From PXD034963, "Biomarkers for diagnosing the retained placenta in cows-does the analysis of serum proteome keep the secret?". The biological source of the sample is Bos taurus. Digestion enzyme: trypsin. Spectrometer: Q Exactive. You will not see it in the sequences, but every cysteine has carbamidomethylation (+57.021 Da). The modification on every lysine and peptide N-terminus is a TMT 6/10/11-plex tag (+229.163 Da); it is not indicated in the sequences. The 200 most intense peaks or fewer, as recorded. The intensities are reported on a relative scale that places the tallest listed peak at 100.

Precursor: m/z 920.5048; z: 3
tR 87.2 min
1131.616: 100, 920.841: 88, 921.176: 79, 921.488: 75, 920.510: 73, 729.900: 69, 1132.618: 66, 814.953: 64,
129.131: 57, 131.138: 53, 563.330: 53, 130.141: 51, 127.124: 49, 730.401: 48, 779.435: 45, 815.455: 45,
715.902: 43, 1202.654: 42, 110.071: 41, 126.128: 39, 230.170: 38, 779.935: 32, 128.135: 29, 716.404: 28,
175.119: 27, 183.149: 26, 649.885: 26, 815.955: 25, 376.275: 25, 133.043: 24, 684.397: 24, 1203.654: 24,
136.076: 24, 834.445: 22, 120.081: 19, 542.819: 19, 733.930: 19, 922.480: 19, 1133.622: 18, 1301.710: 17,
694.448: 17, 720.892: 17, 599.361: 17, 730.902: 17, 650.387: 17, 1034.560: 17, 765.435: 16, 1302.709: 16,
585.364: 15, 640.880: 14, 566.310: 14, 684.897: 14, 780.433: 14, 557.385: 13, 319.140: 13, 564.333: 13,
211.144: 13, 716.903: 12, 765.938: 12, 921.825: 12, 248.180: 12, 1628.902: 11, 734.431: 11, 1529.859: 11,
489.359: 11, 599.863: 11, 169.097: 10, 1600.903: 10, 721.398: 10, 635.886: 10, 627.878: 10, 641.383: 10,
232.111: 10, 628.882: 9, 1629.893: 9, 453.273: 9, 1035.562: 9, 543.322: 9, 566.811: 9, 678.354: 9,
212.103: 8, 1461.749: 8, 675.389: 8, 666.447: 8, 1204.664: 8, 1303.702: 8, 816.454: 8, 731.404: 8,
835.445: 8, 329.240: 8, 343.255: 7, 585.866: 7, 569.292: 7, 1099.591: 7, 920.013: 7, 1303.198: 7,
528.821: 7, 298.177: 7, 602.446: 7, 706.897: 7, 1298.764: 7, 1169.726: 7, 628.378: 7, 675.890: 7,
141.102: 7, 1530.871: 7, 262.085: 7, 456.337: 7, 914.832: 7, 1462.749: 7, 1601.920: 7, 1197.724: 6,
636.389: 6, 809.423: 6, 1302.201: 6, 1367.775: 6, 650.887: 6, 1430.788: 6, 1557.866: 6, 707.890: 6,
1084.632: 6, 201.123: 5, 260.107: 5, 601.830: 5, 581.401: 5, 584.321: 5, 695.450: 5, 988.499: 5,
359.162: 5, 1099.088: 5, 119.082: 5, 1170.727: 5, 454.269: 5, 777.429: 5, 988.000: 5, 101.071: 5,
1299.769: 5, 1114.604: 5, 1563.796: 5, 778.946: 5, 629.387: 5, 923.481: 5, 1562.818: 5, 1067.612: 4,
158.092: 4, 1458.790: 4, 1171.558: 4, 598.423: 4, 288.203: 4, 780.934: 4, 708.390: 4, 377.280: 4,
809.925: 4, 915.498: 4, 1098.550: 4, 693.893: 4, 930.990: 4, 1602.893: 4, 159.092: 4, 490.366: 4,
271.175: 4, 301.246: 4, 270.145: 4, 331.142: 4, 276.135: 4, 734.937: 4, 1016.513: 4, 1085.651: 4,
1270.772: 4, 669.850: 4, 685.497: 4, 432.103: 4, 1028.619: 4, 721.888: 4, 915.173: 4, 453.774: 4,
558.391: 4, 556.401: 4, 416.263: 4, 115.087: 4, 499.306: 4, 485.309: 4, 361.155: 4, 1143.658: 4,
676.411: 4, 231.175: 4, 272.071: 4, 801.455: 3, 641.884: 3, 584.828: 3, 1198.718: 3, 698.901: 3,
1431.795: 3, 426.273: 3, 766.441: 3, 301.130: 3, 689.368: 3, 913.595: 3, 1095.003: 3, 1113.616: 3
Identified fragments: 175.119 (y1); 288.203 (y2); 416.263 (y3); 563.330 (y4); 678.354 (y5); 777.429 (y6); 834.445 (y7); 1034.560 (y9); 1131.616 (y10); 566.310 (y10++); 1202.654 (y11); 601.830 (y11++); 1301.710 (y12); 1461.749 (y13); 329.240 (b1); 598.423 (b3); 499.306 (b8++); 1084.632 (b9); 542.819 (b9++); 1197.724 (b10); 599.361 (b10++); 1298.764 (b11); 649.885 (b11++); 1458.790 (b12); 729.900 (b12++); 1557.866 (b13); 779.435 (b13++); 1628.902 (b14); 814.953 (b14++); 1099.088 (b20++); 158.092 (y1-NH3); 271.175 (y2-NH3); 1113.616 (y10-H2O); 581.401 (b3-NH3); 1067.612 (b9-NH3); 640.880 (b11-H2O++); 720.892 (b12-H2O++); 301.246 (a1); 1169.726 (a10); 1270.772 (a11); 1529.859 (a13); 1600.903 (a14); 914.832 (prec-NH3+++); 920.510 (prec+++); 141.102 (int(AP-CO)); 169.097 (int(AP)); 183.149 (int(PL-CO)); 201.123 (int(SL)); 211.144 (int(PL)); 232.111 (int(CV-CO)); 260.107 (int(CV)); 262.085 (int(TC)); 276.135 (int(FQ)); 298.177 (int(PLS)); 331.142 (int(CVA)); 361.155 (int(TCV)); 454.269 (int(PLSGV)); 569.292 (int(PLSGVD)); 101.071 (imm. Q); 120.081 (imm. F); 133.043 (imm. C(cam)); 230.170 (whole tag); 126.128 (tag reporter); 127.124 (tag reporter); 128.135 (tag reporter); 129.131 (tag reporter); 130.141 (tag reporter); 131.138 (tag reporter); 231.175 (whole tag 13C); 543.322 (b9++ 13C); 564.333 (y4 13C); 566.811 (y10++ 13C); 599.863 (b10++ 13C); 641.383 (b11-H2O++ 13C); 641.884 (b11-H2O++ 13C2); 650.387 (b11++ 13C); 650.887 (b11++ 13C2); 721.398 (b12-H2O++ 13C); 730.401 (b12++ 13C); 730.902 (b12++ 13C2); 731.404 (b12++ 13C3); 779.935 (b13++ 13C); 780.433 (b13++ 13C2); 780.934 (b13++ 13C3); 815.455 (b14++ 13C); 815.955 (b14++ 13C2); 816.454 (b14++ 13C3); 835.445 (y7 13C); 915.173 (prec-NH3+++ 13C); 920.841 (prec+++ 13C); 921.176 (prec+++ 13C2); 1035.562 (y9 13C); 1099.591 (b20++ 13C); 1132.618 (y10 13C); 1133.622 (y10 13C2); 1170.727 (a10 13C); 1198.718 (b10 13C); 1203.654 (y11 13C); 1204.664 (y11 13C2); 1299.769 (b11 13C); 1302.709 (y12 13C); 1303.702 (y12 13C2); 1462.749 (y13 13C); 1530.871 (a13 13C); 1601.920 (a14 13C); 1629.893 (b14 13C)
ID: VLRPGSSASLTCVAPLSGVDFQLR
P(correct): 99%
Could also be: none in contention
Calculated mass: 2758.5003 Da
Precursor error: -2.8 ppm
Explained intensity: 70%
Taxon: Bos taurus
Order not shown by the fragments: L2-R3, P4-A8, L16-S17